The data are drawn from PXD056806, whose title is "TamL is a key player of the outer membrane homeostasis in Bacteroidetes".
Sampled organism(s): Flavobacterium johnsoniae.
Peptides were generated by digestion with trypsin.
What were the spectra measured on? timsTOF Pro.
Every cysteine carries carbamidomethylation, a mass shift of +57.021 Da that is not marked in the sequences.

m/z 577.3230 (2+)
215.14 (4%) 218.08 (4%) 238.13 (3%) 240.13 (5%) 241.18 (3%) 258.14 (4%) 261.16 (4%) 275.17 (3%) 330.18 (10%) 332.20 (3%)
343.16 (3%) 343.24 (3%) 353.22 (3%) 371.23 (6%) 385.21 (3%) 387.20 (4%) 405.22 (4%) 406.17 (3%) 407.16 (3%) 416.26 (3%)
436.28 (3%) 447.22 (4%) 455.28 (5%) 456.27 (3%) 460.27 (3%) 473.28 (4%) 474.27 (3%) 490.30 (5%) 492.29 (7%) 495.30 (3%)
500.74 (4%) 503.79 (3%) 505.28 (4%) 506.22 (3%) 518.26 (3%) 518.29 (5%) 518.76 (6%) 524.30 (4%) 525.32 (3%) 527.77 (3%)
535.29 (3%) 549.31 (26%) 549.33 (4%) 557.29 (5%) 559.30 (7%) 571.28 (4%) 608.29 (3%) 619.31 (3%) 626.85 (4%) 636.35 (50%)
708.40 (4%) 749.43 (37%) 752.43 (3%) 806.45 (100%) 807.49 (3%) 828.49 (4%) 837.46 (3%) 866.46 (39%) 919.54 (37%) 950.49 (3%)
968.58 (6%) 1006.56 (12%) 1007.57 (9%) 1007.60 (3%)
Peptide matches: {"FSLGLSGGFLR": "99%"}
Mods: none
Molecular formula: C54H84N14O14
Calculated mass: 1152.6291 Da
Mass error: +2.0 ppm
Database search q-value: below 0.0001
Neutral mass: 1152.631 Da
Peak annotations:
492.29  y4+
549.31  y5+
636.35  y6+
749.43  y7+
806.45  y8+
919.54  y9+
460.27  y9++
1006.56  y10+
503.79  y10++
405.22  b4+
518.29  b5+
619.31  y6-NH3+
330.18  b3-H2O+
387.20  b4-H2O+
261.16  FL internal
371.23  SLGL internal